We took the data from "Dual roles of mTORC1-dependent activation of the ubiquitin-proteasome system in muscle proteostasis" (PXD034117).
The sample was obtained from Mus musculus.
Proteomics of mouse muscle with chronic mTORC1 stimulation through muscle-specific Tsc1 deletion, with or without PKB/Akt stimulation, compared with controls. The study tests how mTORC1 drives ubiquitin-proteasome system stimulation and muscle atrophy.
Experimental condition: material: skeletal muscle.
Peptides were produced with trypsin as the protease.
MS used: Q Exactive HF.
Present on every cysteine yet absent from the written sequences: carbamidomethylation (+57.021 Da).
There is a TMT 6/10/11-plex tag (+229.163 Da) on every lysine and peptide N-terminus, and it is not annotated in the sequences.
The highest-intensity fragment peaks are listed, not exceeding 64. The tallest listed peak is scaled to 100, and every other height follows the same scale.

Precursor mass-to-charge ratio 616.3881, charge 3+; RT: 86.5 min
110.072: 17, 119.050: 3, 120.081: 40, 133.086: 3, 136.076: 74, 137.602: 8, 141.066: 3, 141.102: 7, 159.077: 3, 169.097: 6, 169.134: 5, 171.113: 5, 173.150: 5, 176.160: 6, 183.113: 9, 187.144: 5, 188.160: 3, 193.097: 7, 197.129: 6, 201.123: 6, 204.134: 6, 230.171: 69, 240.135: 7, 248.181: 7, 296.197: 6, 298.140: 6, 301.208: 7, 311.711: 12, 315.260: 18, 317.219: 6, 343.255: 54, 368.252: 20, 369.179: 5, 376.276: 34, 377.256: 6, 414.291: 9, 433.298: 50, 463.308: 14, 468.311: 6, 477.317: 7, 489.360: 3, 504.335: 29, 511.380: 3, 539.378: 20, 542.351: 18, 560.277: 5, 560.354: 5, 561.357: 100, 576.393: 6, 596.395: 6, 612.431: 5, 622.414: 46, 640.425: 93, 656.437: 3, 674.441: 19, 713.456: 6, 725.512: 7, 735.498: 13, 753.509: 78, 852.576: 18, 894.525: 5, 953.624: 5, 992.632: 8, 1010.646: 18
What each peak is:
m/z 561.357: y(4)
m/z 640.425: b(4)
m/z 753.509: b(5)
m/z 136.076: imm Y
m/z 230.171: cleaved tag
m/z 343.255: b(1)
m/z 433.298: y(2)
m/z 622.414: b(4)-H2O
m/z 376.276: y(1)
m/z 504.335: y(3)
m/z 539.378: b(3)
m/z 674.441: y(5)
m/z 1010.646: b(8)
m/z 315.260: a(1)
m/z 852.576: b(6)
m/z 735.498: b(5)-H2O
m/z 183.113: VT-H2O internal
m/z 992.632: b(8)-H2O
m/z 725.512: a(5)
m/z 201.123: VT internal
m/z 197.129: PV internal
m/z 171.113: LG internal
m/z 169.134: PV-CO internal
m/z 953.624: b(7)
m/z 612.431: a(4)
m/z 894.525: y(7)
m/z 511.380: a(3)
m/z 141.066: TG-H2O internal
m/z 159.077: TG internal
First choice: IPVTIVTGYLGAGK - 0.99
Modifications: only the fixed ones | Monoisotopic mass: 1846.1334 Da | Precursor error: +4.9 ppm | Explained intensity: 74% | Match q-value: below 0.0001 | Source protein: Zinc-regulated GTPase metalloprotein activator 1 (Zng1, Q8VEH6) | Protein positions: 40-53 | Stretches of unproven order: P2-V3